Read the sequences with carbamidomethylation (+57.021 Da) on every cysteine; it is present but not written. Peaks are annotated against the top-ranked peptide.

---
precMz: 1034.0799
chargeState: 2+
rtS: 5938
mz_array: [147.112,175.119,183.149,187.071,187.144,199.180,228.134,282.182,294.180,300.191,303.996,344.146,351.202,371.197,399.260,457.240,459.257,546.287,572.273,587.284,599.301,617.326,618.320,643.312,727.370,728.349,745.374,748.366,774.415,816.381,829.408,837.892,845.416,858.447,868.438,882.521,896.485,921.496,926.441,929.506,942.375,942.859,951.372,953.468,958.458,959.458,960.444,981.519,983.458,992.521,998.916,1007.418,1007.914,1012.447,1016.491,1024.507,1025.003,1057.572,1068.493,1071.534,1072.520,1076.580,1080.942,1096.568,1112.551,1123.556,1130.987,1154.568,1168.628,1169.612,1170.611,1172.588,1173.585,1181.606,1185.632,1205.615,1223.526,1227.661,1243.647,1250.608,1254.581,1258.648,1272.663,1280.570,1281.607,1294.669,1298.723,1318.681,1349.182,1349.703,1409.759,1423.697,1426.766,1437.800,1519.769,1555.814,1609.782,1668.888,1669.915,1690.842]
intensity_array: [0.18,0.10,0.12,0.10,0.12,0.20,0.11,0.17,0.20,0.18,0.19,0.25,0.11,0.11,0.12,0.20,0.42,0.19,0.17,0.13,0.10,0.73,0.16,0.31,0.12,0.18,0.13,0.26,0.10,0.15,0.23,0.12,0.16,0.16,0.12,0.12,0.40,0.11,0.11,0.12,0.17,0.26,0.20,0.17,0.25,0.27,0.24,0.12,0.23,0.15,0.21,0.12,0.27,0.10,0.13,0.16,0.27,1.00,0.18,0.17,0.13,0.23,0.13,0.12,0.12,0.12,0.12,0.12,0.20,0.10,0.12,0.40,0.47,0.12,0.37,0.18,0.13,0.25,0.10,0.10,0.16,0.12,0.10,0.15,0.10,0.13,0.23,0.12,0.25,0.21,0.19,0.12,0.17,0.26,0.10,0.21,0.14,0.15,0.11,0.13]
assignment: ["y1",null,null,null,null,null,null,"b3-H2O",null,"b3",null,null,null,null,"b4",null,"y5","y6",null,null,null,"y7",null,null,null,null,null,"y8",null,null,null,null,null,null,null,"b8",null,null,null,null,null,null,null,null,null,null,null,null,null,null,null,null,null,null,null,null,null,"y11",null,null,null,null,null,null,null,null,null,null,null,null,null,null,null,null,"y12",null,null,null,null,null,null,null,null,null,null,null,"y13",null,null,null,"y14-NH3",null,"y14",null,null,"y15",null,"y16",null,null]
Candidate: VSLVLEQLQPLVMASPGSAK
Est. probability: 0.99
PTMs: none; Chemical formula: C92H159N23O28S; Mass error: +0.3 ppm; Taxon: Bos taurus; Measured neutral mass: 2066.145 Da; Residues whose order the peaks leave open: V1-L3, P10-V12, P16-A19

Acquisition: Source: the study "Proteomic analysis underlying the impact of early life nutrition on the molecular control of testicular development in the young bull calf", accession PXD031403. The biological source of the sample is Bos taurus. Recorded for this sample: material: testes parenchyma. Proteolysis was carried out with trypsin. Precursors were fragmented using HCD; instrument: Q Exactive.